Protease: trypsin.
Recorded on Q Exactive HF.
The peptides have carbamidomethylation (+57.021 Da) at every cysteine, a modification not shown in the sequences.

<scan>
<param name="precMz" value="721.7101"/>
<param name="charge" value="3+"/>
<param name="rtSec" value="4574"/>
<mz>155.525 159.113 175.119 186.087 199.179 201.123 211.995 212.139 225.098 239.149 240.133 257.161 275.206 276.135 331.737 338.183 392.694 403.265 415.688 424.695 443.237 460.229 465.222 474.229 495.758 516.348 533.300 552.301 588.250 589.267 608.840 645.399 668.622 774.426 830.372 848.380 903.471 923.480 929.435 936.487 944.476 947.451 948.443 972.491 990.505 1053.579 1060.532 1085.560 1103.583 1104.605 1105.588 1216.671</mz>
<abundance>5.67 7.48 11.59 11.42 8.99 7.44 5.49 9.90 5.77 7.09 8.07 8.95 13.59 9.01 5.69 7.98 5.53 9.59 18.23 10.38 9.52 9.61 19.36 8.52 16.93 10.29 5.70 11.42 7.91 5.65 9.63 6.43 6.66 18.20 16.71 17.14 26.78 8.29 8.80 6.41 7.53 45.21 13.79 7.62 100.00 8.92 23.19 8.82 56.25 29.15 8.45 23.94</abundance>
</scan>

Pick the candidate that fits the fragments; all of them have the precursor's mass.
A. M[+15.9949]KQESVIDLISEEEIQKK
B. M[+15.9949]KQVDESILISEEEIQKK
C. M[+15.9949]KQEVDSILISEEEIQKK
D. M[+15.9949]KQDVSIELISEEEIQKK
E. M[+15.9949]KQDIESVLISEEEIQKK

E; M[+15.9949]KQDIESVLISEEEIQKK. Count the b and y ions that match: 16 for A, 16 for B, 16 for C, 16 for D and 18 for E.

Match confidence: 99%
Assignments: 201.123 (int IS); 212.139 (b2-CH4SO); 257.161 (int KQ); 275.206 (y2); 276.135 (b2); 403.265 (y3); 415.688 (b7-H2O²⁺); 424.695 (b7²⁺); 443.237 (y7-H2O²⁺); 465.222 (b8-H2O²⁺); 474.229 (b8²⁺); 495.758 (y8²⁺); 516.348 (y4); 552.301 (y9²⁺); 608.840 (y10²⁺); 645.399 (y5); 774.426 (y6); 830.372 (b7-H2O); 848.380 (b7); 903.471 (y7); 929.435 (b8-H2O); 947.451 (b8); 972.491 (y8-H2O); 990.505 (y8); 1060.532 (b9); 1103.583 (y9); 1216.671 (y10)